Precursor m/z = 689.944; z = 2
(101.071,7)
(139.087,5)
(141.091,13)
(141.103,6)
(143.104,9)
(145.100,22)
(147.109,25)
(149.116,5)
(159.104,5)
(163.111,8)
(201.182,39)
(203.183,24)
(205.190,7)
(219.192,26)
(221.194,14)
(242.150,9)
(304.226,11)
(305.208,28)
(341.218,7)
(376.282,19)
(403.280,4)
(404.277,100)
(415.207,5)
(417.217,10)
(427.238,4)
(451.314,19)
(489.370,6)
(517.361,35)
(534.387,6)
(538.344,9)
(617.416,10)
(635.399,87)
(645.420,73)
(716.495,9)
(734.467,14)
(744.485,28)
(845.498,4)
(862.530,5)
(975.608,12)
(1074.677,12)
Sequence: [iTRAQ8plex]-VIQVPSK[iTRAQ8plex]
How sure: almost certain, 99%
Close rivals: none
Monoisotopic mass: 1377.8805 Da; Explained intensity: 65%; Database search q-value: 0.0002; Observed mass: 1377.873 Da; Residues whose order the peaks leave open: none
Explained peaks:
mz,ion
451.314,y1
538.344,y2
635.399,y3
734.467,y4
862.530,y5
975.608,y6
404.277,b1
517.361,b2
645.420,b3
744.485,b4
845.498,y5-NH3
376.282,a1
489.370,a2
617.416,a3
716.495,a4
242.150,IQ internal
341.218,IQV internal
101.071,imm. Q
305.208,cleaved tag

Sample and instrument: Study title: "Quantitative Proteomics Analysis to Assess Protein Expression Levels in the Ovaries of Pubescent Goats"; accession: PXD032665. The sample derives from Capra hircus. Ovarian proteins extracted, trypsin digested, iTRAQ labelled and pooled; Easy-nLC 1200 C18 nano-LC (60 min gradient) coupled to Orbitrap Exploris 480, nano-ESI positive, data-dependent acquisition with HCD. Digestion enzyme: trypsin.